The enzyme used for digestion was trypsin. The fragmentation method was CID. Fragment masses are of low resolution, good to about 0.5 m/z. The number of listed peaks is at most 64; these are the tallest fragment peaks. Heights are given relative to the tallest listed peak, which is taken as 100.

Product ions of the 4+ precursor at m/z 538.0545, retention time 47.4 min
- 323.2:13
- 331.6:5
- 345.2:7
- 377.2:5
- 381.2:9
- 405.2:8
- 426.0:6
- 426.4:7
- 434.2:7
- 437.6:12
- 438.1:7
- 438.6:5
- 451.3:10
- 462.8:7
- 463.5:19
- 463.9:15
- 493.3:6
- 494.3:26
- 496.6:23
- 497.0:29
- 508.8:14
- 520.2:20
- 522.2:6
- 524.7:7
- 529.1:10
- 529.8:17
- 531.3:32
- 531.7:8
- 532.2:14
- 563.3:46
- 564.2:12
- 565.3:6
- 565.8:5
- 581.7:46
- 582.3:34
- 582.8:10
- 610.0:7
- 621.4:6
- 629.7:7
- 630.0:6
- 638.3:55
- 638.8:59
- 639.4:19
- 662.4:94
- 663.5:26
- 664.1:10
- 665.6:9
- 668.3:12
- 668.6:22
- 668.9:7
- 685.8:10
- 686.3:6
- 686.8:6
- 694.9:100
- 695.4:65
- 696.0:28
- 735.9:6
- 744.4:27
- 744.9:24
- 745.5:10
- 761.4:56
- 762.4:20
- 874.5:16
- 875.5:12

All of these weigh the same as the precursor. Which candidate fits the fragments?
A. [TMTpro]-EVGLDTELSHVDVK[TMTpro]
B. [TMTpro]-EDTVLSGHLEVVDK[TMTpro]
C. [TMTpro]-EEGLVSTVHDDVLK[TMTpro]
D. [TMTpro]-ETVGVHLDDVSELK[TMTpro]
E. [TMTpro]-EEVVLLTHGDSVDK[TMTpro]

Option: E; peptide: [TMTpro]-EEVVLLTHGDSVDK[TMTpro].

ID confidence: confident
Ions assigned:
* 451.3 = y1 +K[TMTpro]
* 462.8 = y6++
* 531.3 = y7++ +H
* 581.7 = y8++ +T
* 638.8 = y9++ +L
* 694.9 = y10++ +L
* 744.4 = y11++ +V
* 529.8 = y12+++ +V
* 563.3 = b2 +[TMTpro]-EE
* 662.4 = b3 +V
* 761.4 = b4 +V
* 874.5 = b5 +L
* 564.2 = b2 13C
* 663.5 = b3 13C
* 762.4 = b4 13C